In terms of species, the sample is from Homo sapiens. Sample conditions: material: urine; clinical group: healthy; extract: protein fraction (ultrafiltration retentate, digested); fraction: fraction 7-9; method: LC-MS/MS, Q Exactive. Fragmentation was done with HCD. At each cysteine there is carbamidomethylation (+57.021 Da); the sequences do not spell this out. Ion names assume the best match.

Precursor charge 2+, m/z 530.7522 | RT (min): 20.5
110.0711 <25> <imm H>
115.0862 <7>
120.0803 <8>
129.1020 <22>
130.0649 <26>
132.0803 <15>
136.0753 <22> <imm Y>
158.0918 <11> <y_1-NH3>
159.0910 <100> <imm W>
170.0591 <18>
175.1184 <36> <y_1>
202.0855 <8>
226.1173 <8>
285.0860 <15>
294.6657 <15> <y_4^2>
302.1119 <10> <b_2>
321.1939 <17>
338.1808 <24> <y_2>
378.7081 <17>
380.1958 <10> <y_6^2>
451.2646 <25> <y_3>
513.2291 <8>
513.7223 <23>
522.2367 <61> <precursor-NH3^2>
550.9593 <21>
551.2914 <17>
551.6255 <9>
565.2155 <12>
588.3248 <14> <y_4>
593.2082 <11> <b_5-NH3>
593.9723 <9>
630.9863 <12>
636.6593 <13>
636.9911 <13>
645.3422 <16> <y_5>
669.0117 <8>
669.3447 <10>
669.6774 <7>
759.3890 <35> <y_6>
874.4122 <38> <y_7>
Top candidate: WDNGHLYR
Confidence: 99%
Could also be: none
PTMs: none
Formula: C48H65N15O13
Theoretical neutral mass: 1059.4886 Da
Explained intensity: 59%
Protein: Phosphoinositide-3-kinase-interacting protein 1 (PIK3IP1, Q96FE7)
Location: 27-34
Species: Homo sapiens
Precursor neutral mass: 1059.490 Da
Order not fixed by the main ion series: none